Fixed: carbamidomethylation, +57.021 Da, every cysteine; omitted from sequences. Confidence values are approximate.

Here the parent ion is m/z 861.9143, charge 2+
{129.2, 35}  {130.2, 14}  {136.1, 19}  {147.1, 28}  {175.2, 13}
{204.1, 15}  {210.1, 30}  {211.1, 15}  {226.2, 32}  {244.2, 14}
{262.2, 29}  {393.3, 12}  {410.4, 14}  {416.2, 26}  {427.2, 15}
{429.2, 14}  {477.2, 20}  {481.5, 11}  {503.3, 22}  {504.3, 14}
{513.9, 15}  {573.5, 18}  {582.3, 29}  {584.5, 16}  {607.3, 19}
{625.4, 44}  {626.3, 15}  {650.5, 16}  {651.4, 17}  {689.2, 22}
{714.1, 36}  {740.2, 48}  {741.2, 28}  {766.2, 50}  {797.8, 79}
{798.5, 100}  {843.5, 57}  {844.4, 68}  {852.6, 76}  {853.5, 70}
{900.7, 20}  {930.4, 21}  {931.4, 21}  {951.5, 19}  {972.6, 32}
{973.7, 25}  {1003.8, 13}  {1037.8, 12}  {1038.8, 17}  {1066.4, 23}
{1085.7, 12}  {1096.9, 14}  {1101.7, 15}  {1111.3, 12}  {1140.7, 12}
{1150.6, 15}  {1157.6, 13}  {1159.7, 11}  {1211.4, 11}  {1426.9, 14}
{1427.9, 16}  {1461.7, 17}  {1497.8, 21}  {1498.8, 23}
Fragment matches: 797.8 y14++, 852.6 parent-H2O++, 843.5 b8-NH3, 226.2 b2, 262.2 y2, 1498.8 y13 isotope, 1497.8 y13, 136.1 Y immonium, 573.5 b5, 1461.7 b13, 1150.6 y10, 244.2 y2-H2O, 410.4 b4, 175.2 y1, 393.3 b4-NH3
Proposed peptides:
1. KPPSYSISDEDLESR - 99%
PTMs: none | Calculated mass: 1721.8108 Da | Mass error: +1.9 ppm | Matched intensity: 27% | Bond coverage: 6 of 14 | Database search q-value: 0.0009 | From protein: GCN5-related N-acetyltransferase 1, chloroplastic (SNAT2, Q9C666) | Species: Arabidopsis thaliana | Neutral mass: 1721.814 Da | Residues the ladder does not order: P3-S4, S6-E13

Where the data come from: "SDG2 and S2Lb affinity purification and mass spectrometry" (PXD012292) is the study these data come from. The origin of the sample is Arabidopsis thaliana. Anti-GFP or anti-MYC trap immunoprecipitation from 10-day-old seedlings in modified RIPA buffer; single SDS-PAGE gel slice, in-gel trypsin/LysC digestion; nanoLC C18 100-min gradient on Orbitrap Fusion, HCD MS/MS in ion trap. Conditions of this sample: material: seedlings; time: 10 days old. Digestion enzyme: trypsin. Data were collected on Orbitrap Fusion. Fragment masses are of low resolution, good to about 0.5 m/z.